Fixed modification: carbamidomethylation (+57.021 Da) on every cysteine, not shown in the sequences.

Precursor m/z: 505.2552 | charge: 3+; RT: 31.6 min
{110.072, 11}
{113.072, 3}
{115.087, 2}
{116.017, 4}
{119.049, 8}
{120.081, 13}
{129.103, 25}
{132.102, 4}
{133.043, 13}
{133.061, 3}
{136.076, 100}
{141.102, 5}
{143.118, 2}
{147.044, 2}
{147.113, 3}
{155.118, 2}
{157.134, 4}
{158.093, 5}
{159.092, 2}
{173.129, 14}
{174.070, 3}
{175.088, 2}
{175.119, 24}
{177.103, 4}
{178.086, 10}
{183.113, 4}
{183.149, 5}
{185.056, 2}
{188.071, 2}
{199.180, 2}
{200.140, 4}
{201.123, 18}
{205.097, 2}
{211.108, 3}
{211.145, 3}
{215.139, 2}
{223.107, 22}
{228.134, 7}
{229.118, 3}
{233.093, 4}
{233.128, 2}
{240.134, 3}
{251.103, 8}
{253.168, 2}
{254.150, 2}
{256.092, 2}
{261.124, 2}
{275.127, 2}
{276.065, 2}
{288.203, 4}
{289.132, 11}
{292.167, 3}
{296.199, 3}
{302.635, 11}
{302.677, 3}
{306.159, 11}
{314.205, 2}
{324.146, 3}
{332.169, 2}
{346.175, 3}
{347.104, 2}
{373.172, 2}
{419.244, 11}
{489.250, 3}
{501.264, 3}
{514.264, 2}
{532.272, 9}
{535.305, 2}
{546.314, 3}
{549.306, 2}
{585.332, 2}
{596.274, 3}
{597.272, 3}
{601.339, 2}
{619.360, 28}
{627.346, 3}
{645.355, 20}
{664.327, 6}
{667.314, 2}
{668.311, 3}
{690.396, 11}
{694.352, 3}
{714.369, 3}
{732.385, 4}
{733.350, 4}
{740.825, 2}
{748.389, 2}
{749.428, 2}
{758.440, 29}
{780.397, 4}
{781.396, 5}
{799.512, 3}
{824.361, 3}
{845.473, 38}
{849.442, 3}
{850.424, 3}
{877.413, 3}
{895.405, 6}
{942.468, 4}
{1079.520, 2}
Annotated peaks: 133.043 -> imm. C(cam) | 136.076 -> imm. Y | 158.093 -> y1-NH3+ | 175.119 -> y1+ | 289.132 -> y2-NH3+ | 292.167 -> b2+ | 296.199 -> int. LSI-H2O | 306.159 -> y2+ | 314.205 -> int. LSI | 347.104 -> int. DCA | 373.172 -> int. GSLD | 419.244 -> y3+ | 489.250 -> y4-NH3+ | 532.272 -> b5-NH3+ | 549.306 -> b5+ | 619.360 -> y5+ | 664.327 -> b6+ | 690.396 -> y6+ | 824.361 -> b7+ | 850.424 -> y7+ | 895.405 -> b8+
Rank 1: YKGSLDCALSIMR (confidence 0.99)
Error: +0.6 ppm; Intensity explained: 38%; Neutral mass: 1512.744 Da; Stretches of unproven order: Y1-K2, G3-L5, L9-S10

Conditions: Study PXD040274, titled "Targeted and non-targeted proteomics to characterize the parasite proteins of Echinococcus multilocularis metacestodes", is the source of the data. Sampled organism(s): Echinococcus multilocularis. Experimental condition: material: metacestode vesicle tissue; method: nanoLC C18, Q Exactive, data-dependent label-free. Proteolysis was carried out with trypsin. Fragmentation used: HCD.